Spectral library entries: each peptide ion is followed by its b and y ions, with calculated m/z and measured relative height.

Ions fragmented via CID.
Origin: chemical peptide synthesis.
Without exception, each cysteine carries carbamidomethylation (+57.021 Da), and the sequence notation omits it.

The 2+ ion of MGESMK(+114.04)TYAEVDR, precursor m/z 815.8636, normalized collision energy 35
290.146;11 "y2"
318.112;5 "b3"
389.214;24 "y3"
405.144;5 "b4"
518.257;43 "y4"
536.184;6 "b5"
548.275;7 "y8^2"
557.239;2 "b9^2"
589.294;54 "y5"
613.795;12 "y9^2"
657.311;30 "y10^2"
721.833;8 "y11^2"
750.343;28 "y12^2"
752.357;64 "y6"
778.322;52 "b6"
853.405;100 "y7"
879.370;19 "b7"
1042.433;18 "b8"
1095.543;54 "y8"
1113.470;21 "b9"
1226.583;16 "y9"
1242.513;14 "b10"
1313.615;12 "y10"
1341.581;14 "b11"
1456.608;9 "b12"
1499.679;1 "y12"

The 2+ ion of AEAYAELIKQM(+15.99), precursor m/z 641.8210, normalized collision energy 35
201.087;5 "b2"
272.124;9 "b3"
294.112;12 "y2"
389.212;1 "y6^2"
422.207;100 "y3"
435.187;9 "b4"
506.225;11 "b5"
535.291;49 "y4"
541.781;7 "y9^2"
559.298;2 "b10^2"
606.302;2 "y10^2"
648.375;15 "y5"
748.351;36 "b7"
777.417;28 "y6"
848.455;25 "y7"
861.435;68 "b8"
989.530;6 "b9"
1011.518;7 "y8"
1082.555;5 "y9"
1117.589;11 "b10"

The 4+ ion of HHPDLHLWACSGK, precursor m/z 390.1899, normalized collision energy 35
138.066;1 "b2^2"
147.113;2 "y1"
204.134;1 "y2"
226.102;2 "y4^2"
244.106;2 "b4^2"
261.621;2 "y5^2"
275.125;27 "b2"
291.166;8 "y3"
300.648;4 "b5^2"
346.175;37 "b8^3"
354.660;5 "y6^2"
357.852;2 "y9^3"
369.178;26 "b6^2"
369.854;18 "b9^3"
372.178;3 "b3"
411.202;13 "y7^2"
423.198;3 "b10^3"
425.720;15 "b7^2"
428.545;100 "y11^3"
451.197;10 "y4"
452.208;3 "b11^3"
471.216;2 "b12^3"
479.732;2 "y8^2"
487.205;4 "b4"
518.759;6 "b8^2"
522.234;29 "y5"
536.274;6 "y9^2"
554.278;12 "b9^2"
593.787;2 "y10^2"
600.289;6 "b5"
634.293;2 "b10^2"
642.314;3 "y11^2"
708.313;8 "y6"
737.348;1 "b6"

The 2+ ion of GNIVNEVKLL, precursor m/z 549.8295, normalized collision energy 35
172.072;6 "b2"
245.186;30 "y2"
285.156;22 "b3"
301.200;14 "y5^2"
373.281;36 "y3"
384.224;24 "b4"
427.740;20 "b8^2"
464.297;62 "y8^2"
472.349;24 "y4"
484.282;44 "b9^2"
498.267;12 "b5"
521.319;100 "y9^2"
601.392;10 "y5"
627.310;12 "b6"
715.435;62 "y6"
726.378;36 "b7"
814.503;42 "y7"
854.473;54 "b8"
927.587;16 "y8"
967.557;50 "b9"

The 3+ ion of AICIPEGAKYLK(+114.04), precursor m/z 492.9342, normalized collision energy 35
185.128;14 "b2"
261.156;7 "y1"
345.159;10 "b3"
374.240;2 "y2"
397.232;3 "y6^2"
458.243;5 "b4"
510.280;31 "y8^2"
537.303;2 "y3"
552.281;2 "b10^2"
566.822;22 "y9^2"
608.823;3 "b11^2"
646.837;100 "y10^2"
665.398;1 "y4"
793.457;2 "y6"
1019.552;16 "y8"

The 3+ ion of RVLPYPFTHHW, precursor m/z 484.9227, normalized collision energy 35
205.097;5 "y1"
233.660;12 "b4^2"
290.635;2 "y4^2"
315.192;1 "b5^2"
342.156;9 "y2"
364.169;11 "y5^2"
369.261;58 "b3"
412.696;94 "y6^2"
437.253;2 "b7^2"
466.314;15 "b4"
479.215;1 "y3"
542.754;2 "y8^2"
556.306;3 "b9^2"
580.263;23 "y4"
624.835;12 "b10^2"
629.377;100 "b5"
727.331;20 "y5"
824.384;42 "y6"
873.498;2 "b7"

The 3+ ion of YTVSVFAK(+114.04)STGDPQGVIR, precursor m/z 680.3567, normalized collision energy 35
265.118;8 "b2"
288.203;6 "y2"
335.206;14 "y6^2"
364.187;2 "b3"
387.271;2 "y3"
392.719;4 "y7^2"
444.293;9 "y4"
451.219;3 "b4"
471.754;4 "y9^2"
505.769;3 "b8^2"
515.270;16 "y10^2"
549.285;2 "b9^2"
550.287;8 "b5"
572.352;6 "y5"
599.809;5 "b10^2"
628.320;8 "b11^2"
636.339;26 "y11^2"
669.404;29 "y6"
671.857;26 "y12^2"
685.833;2 "b12^2"
697.356;3 "b6"
734.359;3 "b13^2"
745.392;78 "y13^2"
768.393;4 "b7"
784.431;14 "y7"
794.926;20 "y14^2"
798.389;6 "b14^2"
826.899;2 "b15^2"
838.442;54 "y15^2"
841.453;23 "y8"
876.434;4 "b16^2"
887.976;100 "y16^2"
932.976;3 "b17^2"
938.500;10 "y17^2"
942.500;7 "y9"
1010.531;9 "b8"
1029.532;5 "y10"
1097.563;3 "b9"
1255.632;1 "b11"
1370.659;3 "b12"

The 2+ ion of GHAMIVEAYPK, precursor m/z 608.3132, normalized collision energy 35
195.088;21 "b2"
244.166;33 "y2"
255.628;3 "b5^2"
266.125;19 "b3"
304.158;2 "y5^2"
305.163;2 "b6^2"
369.684;5 "b7^2"
397.165;19 "b4"
405.202;5 "b8^2"
407.229;16 "y3"
410.234;3 "y7^2"
475.754;14 "y8^2"
478.266;21 "y4"
486.734;16 "b9^2"
510.249;38 "b5"
511.273;17 "y9^2"
535.260;22 "b10^2"
579.802;100 "y10^2"
706.377;88 "y6"
738.360;33 "b7"
809.397;40 "b8"
819.461;81 "y7"
950.502;43 "y8"
972.461;31 "b9"
1021.539;72 "y9"
1069.514;12 "b10"

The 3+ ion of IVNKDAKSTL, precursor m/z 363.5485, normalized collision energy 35
132.102;3 "y1"
213.160;15 "b2"
285.666;6 "b5^2"
317.674;3 "y6^2"
320.182;2 "y3"
321.184;2 "b6^2"
381.721;1 "y7^2"
438.743;86 "y8^2"
448.277;3 "y4"
479.272;12 "b9^2"
488.277;100 "y9^2"
519.314;3 "y5"
634.341;3 "y6"

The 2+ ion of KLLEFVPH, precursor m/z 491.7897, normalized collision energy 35
156.077;21 "y1"
242.186;11 "b2"
242.660;3 "b4^2"
253.130;100 "y2"
352.198;8 "y3"
355.270;8 "b3"
414.255;8 "b7^2"
427.742;3 "y7^2"
484.313;6 "b4"
499.266;6 "y4"
628.309;21 "y5"
631.381;13 "b5"
730.450;91 "b6"
741.393;64 "y6"
827.503;26 "b7"
854.477;46 "y7"